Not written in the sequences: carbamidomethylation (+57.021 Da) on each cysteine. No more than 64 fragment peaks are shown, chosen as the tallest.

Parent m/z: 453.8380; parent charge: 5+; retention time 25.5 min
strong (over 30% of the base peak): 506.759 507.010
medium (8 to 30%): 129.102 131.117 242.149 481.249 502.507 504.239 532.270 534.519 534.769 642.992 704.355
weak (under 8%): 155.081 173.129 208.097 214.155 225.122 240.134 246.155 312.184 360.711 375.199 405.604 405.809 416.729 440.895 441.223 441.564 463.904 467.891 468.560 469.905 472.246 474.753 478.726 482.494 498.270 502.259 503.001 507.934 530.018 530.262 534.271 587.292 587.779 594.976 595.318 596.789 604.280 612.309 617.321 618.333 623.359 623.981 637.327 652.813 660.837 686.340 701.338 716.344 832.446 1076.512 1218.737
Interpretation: LQPGSPRKPPMDEKSLEEAR (0.99)
Modified residues: none; Elemental formula: C96H161N29O32S; Theoretical neutral mass: 2264.1583 Da; Error: -2.1 ppm; Matched intensity: 28%; Bonds covered: 15 of 19; Protein match: Glutathione S-transferase A1 (GSTA1, P08263); Neutral mass: 2264.154 Da; Residues the ladder does not order: L1-Q2, P6-K8, A19-R20
Ion assignments: 246.155 = y2, 375.199 = y3, 504.239 = y4, 617.321 = y5, 704.355 = y6, 832.446 = y7, 416.729 = y7^2, 481.249 = y8^2, 1076.512 = y9, 604.280 = y10^2, 652.813 = y11^2, 701.338 = y12^2, 467.891 = y12^3, 594.976 = y15^3, 623.981 = y16^3, 642.992 = y17^3, 242.149 = b2, 595.318 = b11^2, 686.340 = y6-18, 472.246 = y8-18^2, 225.122 = b2-17, 214.155 = a2, 623.359 = internal-PGSPRK

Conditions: Biological source: Homo sapiens. Peptides were fragmented with HCD.